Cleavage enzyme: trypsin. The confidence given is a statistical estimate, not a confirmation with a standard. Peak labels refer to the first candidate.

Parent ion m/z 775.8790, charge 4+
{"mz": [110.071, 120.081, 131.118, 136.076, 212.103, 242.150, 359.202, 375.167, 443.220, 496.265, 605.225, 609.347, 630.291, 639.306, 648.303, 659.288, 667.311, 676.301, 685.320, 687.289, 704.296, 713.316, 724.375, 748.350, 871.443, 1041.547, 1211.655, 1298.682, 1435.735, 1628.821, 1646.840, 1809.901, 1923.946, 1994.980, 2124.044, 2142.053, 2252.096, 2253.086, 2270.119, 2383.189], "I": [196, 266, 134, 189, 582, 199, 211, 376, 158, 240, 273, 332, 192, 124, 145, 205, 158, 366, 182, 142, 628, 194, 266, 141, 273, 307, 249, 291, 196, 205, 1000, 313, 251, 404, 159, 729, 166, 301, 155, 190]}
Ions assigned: 359.202 y3 +SPR | 496.265 y4 +H | 609.347 y5 +I | 724.375 y6 +D | 871.443 y7 +F | 1041.547 y9 +GL | 1211.655 y11 +GL | 1298.682 y12 +S | 1435.735 y13 +H | 1646.840 y15 +PN | 1809.901 y16 +Y | 1923.946 y17 +N | 1994.980 y18 +A | 2142.053 y19 +F | 2270.119 y20 +Q | 2383.189 y21 +L | 605.225 b5 | 1628.821 y15-H2O | 2124.044 y19-H2O | 2252.096 y20-H2O | 2253.086 y20-NH3 | 212.103 PN internal | 242.150 LQ internal | 375.167 PNY internal | 110.071 immonium H | 120.081 immonium F | 136.076 immonium Y
Best match: DDPNYILQFANYPNHSGLGLFDIHSPR, probability 99%
PTMs: none
Elemental formula: C141H202N38O42
Precursor error: +1.0 ppm
Matched intensity: 75%
Bonds covered: 17 of 26
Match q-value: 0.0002
Order not fixed by the main ion series: D1-Y5, P13-N14, G17-L18, G19-L20, S25-R27